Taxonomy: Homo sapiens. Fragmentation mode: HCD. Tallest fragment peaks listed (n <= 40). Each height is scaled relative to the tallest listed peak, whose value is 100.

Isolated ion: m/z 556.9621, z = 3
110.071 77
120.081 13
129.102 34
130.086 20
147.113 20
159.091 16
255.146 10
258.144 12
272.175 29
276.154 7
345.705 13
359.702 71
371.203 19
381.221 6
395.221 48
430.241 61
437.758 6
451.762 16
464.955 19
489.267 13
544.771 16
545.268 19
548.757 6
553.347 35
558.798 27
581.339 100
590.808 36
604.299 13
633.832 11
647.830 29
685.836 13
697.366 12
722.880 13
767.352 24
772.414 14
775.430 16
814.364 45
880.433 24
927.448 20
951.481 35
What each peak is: 110.071 Imm-H, 129.102 y1-18, 130.086 y1-17, 147.113 y1, 258.144 y2-18, 276.154 y2, 359.702 b6^2, 371.203 b3, 395.221 b7^2, 451.762 b8^2, 489.267 y4, 544.771 y9^2, 545.268 y9^2 13C, 553.347 a5, 581.339 b5, 590.808 b10^2, 604.299 y5, 647.830 b11^2, 697.366 b12^2, 767.352 y6, 772.414 b7-17, 880.433 y7, 951.481 y8
Leading candidate: RDVPLHALYDNVEK - 0.99
PTMs: none; Theoretical neutral mass: 1667.8631 Da; Precursor mass error: +0.8 ppm; Bonds covered: 10 of 13; Organism: Homo sapiens; Observed mass: 1667.864 Da